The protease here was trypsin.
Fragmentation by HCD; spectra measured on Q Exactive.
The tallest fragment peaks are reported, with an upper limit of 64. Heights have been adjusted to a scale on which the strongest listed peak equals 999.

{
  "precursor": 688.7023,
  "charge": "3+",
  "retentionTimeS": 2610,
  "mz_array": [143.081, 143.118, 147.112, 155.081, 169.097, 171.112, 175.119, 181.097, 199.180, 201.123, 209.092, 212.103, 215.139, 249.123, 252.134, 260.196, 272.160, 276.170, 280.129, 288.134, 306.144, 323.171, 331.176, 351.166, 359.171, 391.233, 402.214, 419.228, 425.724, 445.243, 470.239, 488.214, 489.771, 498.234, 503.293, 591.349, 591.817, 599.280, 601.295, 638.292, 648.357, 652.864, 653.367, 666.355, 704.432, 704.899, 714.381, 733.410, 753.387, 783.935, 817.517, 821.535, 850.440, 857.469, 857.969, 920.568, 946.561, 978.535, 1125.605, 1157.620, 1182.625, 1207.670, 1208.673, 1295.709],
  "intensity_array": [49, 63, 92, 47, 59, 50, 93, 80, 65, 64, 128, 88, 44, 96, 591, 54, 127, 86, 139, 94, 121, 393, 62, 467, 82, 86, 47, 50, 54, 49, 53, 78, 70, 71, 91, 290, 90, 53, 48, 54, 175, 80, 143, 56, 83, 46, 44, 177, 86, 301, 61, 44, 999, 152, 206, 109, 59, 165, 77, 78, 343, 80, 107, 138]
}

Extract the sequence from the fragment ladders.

From precursor m/z 688.7023 and charge 3+, the neutral mass comes to 2063.085 Da.

The y-ion series, read from the C-terminus, with a start of 19.018 (water plus a proton):
y1 175.119: +156.101 = R
y? 503.293: +328.174 = a gap that this step does not resolve
y? 666.355: +163.062 = Y
y? 753.387: +87.032 = S
y? 850.440: +97.053 = P
y? 978.535: +128.095 = K
y? 1125.605: +147.070 = F
y? 1182.625: +57.020 = G
y? 1295.709: +113.084 = L/I
What remains between the final y ion and the whole peptide (MH+)? 768.38 = a gap that this step does not resolve

b-ion ladder, read starting at the N-terminus, from a single proton (1.007):
b2 209.092: +208.085 = a gap that may be A + H (this step gives no order)
b3 280.129: +71.037 = A
b4 351.166: +71.037 = A
b5 498.234: +147.068 = F
b6 599.280: +101.046 = T

Across the two ladders, b 599.280 to the complement of y 1295.709: 170.11 = a gap that may be A + V, or G + L/I (this step gives no order)

From these steps alone: (208.085 Da)AAFT(170.11 Da)LGFKPSY(328.174 Da)R. L = Leu or Ile.

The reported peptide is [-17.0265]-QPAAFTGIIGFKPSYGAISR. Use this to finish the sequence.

Gap 208.085 -> [-17.0265]-QP (208.085)
Gap 170.11 -> GI (170.106)
Gap 328.174 -> GAIS (328.175)
The whole peptide comes to 2063.084 Da, against 2063.085 measured.

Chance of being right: 99%
Annotation:
m/z 850.44: y8
m/z 252.13: a3
m/z 351.17: b4
m/z 323.17: a4
m/z 1182.63: y11
m/z 783.94: y15(2+)
m/z 857.97: y16(2+) iso1
m/z 733.41: y14(2+)
m/z 648.36: y12(2+)
m/z 978.54: y9
m/z 857.47: y16(2+)
m/z 280.13: b3
m/z 1295.71: y12
m/z 209.09: b2
m/z 272.16: int. TGI
m/z 306.14: int. FTG
m/z 249.12: int. FT
m/z 288.13: int. FTG-H2O
m/z 175.12: y1
m/z 503.29: y5
m/z 591.82: y11(2+)
m/z 753.39: y7
m/z 276.17: int. FK
m/z 181.10: a2
m/z 1125.61: y10
m/z 498.23: b5
m/z 489.77: y9(2+)
m/z 201.12: int. IS
m/z 143.12: int. GI-CO
m/z 666.36: y6
m/z 425.72: y8(2+)
m/z 638.29: b7-H2O
m/z 599.28: b6
m/z 470.24: a5
m/z 171.11: int. GI
m/z 419.23: int. FTGI
m/z 143.08: int. AA
m/z 704.90: y13(2+)
Likely interfering peptide: APGGFEIIPSFLK, charge 2, m/z 688.38; its peaks: y1 147.11, b2 169.10, y2 260.20, y5 591.35, y6 704.43, y7 817.52, y8 946.56, y11 1207.67